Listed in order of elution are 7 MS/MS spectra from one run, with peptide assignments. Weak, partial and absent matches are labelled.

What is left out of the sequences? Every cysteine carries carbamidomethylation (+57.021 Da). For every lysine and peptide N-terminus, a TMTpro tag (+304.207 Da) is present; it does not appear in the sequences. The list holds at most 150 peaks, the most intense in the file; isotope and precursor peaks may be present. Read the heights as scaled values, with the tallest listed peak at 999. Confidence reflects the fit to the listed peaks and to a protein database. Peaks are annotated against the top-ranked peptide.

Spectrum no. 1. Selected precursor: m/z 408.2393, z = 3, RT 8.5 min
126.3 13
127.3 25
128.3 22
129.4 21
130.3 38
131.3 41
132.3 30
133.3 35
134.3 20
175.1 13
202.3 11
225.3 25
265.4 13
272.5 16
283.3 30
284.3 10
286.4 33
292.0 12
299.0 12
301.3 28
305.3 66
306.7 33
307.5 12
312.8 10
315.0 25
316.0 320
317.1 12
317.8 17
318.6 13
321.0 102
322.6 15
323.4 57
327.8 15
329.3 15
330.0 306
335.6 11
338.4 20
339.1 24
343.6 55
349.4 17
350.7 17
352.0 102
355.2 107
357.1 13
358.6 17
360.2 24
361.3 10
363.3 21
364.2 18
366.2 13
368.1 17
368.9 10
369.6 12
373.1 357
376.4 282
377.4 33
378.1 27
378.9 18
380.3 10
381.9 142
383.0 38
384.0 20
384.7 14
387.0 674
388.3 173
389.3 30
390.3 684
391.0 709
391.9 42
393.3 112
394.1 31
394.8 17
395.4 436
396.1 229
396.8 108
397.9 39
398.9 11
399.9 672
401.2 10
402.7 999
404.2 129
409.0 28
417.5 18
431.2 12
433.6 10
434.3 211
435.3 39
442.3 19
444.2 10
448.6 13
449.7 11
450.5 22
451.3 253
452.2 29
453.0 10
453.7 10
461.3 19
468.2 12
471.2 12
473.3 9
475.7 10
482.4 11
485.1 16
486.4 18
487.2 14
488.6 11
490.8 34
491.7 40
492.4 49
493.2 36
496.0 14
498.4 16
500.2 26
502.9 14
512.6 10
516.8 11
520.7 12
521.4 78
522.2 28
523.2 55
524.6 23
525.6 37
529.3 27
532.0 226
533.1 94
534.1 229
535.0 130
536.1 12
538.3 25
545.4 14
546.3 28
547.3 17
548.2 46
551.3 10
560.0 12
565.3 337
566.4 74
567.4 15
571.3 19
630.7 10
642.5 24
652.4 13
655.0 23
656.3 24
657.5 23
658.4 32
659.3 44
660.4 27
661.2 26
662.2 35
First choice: none found

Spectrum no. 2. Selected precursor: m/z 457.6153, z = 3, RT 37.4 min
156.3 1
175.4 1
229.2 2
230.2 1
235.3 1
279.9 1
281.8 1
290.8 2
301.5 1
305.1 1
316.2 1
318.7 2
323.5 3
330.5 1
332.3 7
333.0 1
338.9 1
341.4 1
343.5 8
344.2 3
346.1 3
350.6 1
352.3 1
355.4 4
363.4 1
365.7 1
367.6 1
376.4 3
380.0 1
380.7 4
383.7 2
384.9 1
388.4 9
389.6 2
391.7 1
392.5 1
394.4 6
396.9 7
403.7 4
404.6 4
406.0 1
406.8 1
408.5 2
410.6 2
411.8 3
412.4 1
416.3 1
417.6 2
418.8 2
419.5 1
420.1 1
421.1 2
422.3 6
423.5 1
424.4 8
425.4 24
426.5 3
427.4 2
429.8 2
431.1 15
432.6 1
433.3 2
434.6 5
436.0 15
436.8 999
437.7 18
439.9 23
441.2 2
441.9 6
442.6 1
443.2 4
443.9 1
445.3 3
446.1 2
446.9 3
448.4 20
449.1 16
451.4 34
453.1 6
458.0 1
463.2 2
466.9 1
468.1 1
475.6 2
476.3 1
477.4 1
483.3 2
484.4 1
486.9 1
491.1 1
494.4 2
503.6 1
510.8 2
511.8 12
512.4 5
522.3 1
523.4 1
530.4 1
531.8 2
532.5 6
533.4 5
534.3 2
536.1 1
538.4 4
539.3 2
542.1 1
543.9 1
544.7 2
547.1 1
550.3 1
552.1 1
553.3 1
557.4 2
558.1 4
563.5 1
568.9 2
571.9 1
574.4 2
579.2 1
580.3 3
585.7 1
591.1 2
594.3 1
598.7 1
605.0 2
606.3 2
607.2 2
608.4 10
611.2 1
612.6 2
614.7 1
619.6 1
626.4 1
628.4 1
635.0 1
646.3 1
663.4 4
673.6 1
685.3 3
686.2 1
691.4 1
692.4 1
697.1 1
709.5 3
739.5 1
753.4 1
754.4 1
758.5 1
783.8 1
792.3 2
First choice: unassigned

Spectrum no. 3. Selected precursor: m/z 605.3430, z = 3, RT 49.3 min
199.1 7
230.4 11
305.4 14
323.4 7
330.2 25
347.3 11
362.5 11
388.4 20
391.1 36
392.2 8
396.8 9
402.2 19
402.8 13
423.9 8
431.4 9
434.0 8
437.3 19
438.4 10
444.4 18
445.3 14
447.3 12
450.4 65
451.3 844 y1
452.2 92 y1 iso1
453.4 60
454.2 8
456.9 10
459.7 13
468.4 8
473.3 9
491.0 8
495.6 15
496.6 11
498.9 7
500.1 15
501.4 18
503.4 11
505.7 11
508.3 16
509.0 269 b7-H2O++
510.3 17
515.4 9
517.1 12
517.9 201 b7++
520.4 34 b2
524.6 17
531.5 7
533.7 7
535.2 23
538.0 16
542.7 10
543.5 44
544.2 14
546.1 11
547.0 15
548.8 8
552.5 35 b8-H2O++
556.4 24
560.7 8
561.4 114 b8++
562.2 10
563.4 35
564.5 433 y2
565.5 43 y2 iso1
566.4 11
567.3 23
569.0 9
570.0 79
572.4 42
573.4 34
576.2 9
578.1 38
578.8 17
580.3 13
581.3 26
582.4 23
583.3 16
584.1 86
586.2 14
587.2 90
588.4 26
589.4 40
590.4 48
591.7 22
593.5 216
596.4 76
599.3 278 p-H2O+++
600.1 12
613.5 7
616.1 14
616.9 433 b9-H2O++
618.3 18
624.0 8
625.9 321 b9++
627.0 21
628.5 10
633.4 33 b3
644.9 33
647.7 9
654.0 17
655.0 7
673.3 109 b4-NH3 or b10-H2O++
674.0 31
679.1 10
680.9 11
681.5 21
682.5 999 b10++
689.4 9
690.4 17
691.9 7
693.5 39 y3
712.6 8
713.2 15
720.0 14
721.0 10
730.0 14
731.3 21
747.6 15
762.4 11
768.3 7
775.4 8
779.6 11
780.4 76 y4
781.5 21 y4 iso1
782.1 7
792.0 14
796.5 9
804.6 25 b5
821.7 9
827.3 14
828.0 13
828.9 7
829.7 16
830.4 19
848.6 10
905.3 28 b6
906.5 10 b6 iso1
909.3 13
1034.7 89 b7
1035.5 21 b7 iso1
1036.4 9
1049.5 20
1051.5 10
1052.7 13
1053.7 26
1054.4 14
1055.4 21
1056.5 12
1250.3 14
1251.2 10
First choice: SQIGNTESELK
Chance of being right: 98%
Elemental formula: C65[13C]14H134N16[15N]4O27 | Explained intensity: 65% | Protein: Ganglioside-induced differentiation-associated protein 1 (GDAP1, Q8TB36)

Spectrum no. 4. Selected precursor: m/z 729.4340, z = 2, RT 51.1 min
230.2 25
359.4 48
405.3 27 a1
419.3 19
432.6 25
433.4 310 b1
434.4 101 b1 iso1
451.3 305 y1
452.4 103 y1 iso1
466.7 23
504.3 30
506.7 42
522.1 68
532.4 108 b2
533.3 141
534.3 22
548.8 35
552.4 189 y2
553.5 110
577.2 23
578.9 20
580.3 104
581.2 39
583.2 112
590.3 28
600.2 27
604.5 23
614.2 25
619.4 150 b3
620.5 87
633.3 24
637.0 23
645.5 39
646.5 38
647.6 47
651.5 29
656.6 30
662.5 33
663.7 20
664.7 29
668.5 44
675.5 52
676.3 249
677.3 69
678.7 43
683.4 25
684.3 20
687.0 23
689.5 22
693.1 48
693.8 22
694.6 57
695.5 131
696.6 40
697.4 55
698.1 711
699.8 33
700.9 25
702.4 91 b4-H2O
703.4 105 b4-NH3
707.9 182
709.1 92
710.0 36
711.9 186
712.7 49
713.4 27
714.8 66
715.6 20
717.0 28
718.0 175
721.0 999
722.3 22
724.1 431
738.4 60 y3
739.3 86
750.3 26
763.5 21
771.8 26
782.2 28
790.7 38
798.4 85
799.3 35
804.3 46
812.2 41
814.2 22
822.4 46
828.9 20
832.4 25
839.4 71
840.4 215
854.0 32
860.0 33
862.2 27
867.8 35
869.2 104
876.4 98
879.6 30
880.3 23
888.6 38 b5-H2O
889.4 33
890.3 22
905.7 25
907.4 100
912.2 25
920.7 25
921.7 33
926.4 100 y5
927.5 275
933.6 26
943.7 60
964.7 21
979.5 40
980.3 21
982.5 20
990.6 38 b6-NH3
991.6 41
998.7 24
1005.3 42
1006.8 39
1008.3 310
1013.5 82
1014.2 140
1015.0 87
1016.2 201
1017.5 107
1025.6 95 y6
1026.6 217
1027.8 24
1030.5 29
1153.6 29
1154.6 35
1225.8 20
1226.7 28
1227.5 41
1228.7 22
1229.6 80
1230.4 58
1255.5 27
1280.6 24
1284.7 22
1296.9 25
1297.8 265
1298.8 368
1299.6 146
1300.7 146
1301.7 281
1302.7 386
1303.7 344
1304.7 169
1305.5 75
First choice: QVSTWTK
Chance of being right: 80%

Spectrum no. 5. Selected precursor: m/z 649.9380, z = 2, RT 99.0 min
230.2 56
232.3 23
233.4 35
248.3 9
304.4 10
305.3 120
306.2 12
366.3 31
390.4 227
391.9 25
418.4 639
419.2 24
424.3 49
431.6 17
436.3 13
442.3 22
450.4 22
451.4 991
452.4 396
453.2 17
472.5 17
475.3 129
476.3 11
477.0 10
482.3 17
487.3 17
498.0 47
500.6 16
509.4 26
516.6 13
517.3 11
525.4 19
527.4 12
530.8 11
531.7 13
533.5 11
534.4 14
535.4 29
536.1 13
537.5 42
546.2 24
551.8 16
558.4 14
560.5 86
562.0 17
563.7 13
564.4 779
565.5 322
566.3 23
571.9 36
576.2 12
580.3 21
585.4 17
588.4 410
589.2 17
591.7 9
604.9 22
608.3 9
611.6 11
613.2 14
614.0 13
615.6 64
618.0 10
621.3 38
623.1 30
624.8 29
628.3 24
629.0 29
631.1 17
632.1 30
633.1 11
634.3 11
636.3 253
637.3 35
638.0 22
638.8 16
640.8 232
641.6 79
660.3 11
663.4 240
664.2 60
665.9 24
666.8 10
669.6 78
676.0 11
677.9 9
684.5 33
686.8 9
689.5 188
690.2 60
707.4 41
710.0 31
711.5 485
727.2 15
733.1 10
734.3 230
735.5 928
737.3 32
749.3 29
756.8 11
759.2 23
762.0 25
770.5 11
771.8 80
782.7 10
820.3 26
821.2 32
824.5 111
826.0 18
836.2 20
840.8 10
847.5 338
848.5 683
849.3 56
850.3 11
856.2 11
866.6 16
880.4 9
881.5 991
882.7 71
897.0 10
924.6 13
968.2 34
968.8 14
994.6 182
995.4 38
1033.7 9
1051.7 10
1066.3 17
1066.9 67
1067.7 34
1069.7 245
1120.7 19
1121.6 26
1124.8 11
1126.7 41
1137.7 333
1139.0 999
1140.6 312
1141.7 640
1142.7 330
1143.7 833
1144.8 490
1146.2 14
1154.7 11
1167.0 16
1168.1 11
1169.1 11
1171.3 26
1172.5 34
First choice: not identified

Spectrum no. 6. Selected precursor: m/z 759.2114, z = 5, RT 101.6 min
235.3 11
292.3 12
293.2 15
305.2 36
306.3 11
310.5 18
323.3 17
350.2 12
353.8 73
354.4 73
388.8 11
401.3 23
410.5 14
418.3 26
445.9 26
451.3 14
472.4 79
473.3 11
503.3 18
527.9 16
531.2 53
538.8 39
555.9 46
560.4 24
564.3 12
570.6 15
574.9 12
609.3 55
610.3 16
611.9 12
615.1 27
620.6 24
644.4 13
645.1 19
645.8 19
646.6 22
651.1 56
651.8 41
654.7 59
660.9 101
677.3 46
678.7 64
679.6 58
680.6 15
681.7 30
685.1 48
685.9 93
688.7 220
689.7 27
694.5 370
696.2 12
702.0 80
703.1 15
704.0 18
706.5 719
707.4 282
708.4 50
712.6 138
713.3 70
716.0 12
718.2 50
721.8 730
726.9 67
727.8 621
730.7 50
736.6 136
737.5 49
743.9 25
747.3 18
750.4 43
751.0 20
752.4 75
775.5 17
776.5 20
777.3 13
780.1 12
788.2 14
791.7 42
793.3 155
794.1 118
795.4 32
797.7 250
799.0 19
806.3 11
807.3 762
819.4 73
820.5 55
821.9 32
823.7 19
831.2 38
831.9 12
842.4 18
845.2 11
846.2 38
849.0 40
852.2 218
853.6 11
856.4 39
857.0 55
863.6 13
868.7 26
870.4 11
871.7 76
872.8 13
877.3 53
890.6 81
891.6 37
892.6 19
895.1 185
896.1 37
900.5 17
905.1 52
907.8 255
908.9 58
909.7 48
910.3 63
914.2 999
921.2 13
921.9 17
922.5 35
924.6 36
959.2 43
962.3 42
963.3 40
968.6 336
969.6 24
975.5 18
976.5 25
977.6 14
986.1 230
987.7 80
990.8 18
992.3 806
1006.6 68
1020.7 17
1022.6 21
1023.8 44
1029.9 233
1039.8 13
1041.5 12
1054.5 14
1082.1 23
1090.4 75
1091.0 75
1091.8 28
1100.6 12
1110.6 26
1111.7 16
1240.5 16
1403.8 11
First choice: not identified

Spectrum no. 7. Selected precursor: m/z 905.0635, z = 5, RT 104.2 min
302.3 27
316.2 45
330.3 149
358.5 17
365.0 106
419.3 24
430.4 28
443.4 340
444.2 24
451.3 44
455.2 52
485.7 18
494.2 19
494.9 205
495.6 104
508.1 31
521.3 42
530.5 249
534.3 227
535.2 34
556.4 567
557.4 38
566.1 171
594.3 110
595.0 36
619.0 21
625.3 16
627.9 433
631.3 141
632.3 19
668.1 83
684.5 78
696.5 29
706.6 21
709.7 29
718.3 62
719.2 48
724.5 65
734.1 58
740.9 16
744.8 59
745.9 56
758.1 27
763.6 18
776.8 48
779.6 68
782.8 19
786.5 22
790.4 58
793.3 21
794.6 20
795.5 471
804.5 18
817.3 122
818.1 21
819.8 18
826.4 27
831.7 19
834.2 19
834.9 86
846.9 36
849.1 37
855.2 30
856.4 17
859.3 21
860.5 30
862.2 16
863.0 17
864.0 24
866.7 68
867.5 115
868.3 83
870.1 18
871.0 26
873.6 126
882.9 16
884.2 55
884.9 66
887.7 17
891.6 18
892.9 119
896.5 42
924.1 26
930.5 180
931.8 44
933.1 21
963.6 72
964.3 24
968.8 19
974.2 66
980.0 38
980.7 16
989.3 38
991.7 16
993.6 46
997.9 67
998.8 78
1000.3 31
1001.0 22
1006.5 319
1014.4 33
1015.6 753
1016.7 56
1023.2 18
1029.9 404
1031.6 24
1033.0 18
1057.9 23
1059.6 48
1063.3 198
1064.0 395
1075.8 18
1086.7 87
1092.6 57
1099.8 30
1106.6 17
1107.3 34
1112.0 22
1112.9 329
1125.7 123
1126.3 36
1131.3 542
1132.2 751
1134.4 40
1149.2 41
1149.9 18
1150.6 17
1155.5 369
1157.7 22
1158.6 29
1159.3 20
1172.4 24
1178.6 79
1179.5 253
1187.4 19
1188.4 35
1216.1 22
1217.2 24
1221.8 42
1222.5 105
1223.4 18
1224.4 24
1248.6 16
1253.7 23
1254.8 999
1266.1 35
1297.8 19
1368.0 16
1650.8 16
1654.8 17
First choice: none found

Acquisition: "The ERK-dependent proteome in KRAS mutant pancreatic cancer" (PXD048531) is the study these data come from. The sample comes from Homo sapiens. The study maps ERK-dependent protein and phosphosite changes in KRAS mutant pancreatic cancer cell lines treated with the selective ERK1/2 inhibitor SCH772984 or DMSO for 1 and 24 h. Each cell line forms one TMTpro 16-plex set (quadruplicates per condition and time), fractionated by high-pH reversed phase and analysed for global proteome and Fe-NTA/TiO2-enriched phosphoproteome. Urea lysis, reduction/alkylation, LysC/trypsin digestion, TMTpro 16-plex labelling, high-pH RP fractionation (24 proteome fractions; Fe-NTA then TiO2 phosphoenrichment), nanoLC C18 120 min on Orbitrap Fusion Lumos, SPS-MS3 for proteome, HCD MS2 for phosphoproteome. Experimental condition: material: cultured cells; health: pancreatic ductal adenocarcinoma (KRAS mutant); extract: total peptides (global proteome); multiplexed conditions: SCH772984 1 uM vs vehicle (DMSO), 1 h and 24 h; fraction: 16. The protease here was trypsin. The fragmentation method was CID, and the measurements were made on Orbitrap Fusion Lumos. Fragment masses are of low resolution, good to about 0.5 m/z.